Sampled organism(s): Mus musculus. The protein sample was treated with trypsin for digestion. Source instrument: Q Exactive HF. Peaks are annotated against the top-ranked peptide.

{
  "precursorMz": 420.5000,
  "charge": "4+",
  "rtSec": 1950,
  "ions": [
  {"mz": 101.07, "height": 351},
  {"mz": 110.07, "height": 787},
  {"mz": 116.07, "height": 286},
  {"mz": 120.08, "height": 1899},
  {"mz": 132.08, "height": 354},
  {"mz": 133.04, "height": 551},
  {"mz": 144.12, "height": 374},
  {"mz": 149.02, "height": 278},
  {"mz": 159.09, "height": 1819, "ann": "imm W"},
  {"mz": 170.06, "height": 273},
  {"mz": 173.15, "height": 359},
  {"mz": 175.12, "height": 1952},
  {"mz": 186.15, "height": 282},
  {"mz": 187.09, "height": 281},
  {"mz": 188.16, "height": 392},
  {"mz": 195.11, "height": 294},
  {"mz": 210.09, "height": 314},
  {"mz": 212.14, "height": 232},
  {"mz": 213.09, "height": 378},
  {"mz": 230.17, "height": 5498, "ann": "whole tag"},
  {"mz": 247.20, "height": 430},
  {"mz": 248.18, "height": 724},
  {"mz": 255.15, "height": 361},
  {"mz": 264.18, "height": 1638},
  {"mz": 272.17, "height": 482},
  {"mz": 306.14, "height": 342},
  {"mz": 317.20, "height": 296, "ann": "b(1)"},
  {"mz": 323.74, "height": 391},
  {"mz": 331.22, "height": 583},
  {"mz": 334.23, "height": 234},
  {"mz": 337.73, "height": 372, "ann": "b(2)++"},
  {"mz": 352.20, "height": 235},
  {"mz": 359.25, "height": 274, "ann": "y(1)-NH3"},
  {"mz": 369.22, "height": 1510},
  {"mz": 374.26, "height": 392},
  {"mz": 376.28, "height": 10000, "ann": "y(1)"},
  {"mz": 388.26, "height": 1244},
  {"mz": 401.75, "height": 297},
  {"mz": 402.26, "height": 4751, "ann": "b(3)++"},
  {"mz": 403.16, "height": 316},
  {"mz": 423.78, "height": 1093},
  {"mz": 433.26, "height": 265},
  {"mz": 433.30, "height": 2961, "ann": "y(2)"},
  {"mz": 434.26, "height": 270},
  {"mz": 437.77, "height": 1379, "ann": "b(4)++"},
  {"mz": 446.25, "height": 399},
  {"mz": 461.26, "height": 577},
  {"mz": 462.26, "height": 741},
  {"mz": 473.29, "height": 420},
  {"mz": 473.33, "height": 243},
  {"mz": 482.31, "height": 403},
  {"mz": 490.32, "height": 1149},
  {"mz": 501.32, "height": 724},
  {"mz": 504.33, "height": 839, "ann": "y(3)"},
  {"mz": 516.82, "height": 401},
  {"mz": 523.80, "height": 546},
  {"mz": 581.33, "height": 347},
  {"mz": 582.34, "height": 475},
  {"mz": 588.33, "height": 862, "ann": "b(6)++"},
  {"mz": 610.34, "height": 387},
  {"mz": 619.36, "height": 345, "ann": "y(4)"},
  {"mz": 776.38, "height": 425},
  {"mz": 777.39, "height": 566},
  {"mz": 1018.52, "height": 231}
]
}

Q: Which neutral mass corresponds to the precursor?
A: Computed: 1677.971 Da. Method: (m/z − 1.00728) × 4.

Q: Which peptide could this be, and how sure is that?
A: [TMT6plex]-SK[TMT6plex]EAWDAGK[TMT6plex] (99%)

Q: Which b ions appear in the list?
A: b1, b2, b3, b4 and b6.

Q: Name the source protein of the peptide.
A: Acetyl-CoA acetyltransferase, mitochondrial (Acat1, Q8QZT1), residues 219 to 227.